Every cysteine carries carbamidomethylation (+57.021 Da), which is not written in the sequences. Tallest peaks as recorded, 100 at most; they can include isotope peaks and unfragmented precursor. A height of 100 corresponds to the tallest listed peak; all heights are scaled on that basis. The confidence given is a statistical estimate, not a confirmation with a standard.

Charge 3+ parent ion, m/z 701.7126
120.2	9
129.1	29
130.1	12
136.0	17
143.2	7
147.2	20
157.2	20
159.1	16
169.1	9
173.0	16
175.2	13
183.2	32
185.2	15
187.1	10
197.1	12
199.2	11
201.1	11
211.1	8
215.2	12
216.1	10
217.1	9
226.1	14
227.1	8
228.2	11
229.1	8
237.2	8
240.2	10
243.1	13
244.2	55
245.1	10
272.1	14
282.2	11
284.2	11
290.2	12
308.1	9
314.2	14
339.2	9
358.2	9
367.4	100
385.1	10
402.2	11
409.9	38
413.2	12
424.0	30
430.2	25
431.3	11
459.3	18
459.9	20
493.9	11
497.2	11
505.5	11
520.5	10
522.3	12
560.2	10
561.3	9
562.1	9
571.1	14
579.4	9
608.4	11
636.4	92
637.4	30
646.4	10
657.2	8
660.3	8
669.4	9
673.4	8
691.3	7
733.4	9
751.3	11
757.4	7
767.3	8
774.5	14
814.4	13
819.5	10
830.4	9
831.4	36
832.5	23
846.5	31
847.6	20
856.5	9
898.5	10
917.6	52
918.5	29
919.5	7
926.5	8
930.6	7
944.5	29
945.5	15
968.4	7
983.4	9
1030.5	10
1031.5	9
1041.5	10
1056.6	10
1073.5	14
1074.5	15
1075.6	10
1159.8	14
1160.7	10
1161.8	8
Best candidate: HGLTLGGPIAIEIGNTEWPK
Conf.: 0.99
Alternatives: none found
Molecular formula: C96H151N25O28
Mass error: -0.0 ppm
Intensity explained: 49%
Bonds covered: 15 of 19
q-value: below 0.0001
From protein: Chorismate synthase (aroC, A0QWQ9)
Observed mass: 2102.116 Da
Order taken from the database: H1-L3, T4-L5, T16-E17
Assigned peaks:
mz,ion
147.2,y1
159.1,immonium W
244.2,y2
290.2,b3-18 or b6^2
367.4,b8^2
413.2,y3-17
424.0,b9^2
430.2,y3
459.3,b10^2
522.3,b5
579.4,b6
608.4,a7
636.4,b7
637.4,b7 iso1
660.3,y5
733.4,b8
757.4,y6-17
774.5,y6
831.4,y7
832.5,y7 iso1
846.5,b9
847.6,b9 iso1
898.5,y17^2
917.6,b10
918.5,b10 iso1
926.5,y8-18
930.6,b18^2
944.5,y8
945.5,y8 iso1
1073.5,y9
1159.8,b12
1160.7,b12 iso1

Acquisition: The sample was prepared from Mycolicibacterium smegmatis. Experimental condition: material: whole cells; medium: Middlebrook 7H9; time: mid-exponential phase (OD600 0.8); genotype: wild type. Digested with trypsin. The data come from Orbitrap Fusion. Fragment masses are of low resolution, good to about 0.5 m/z.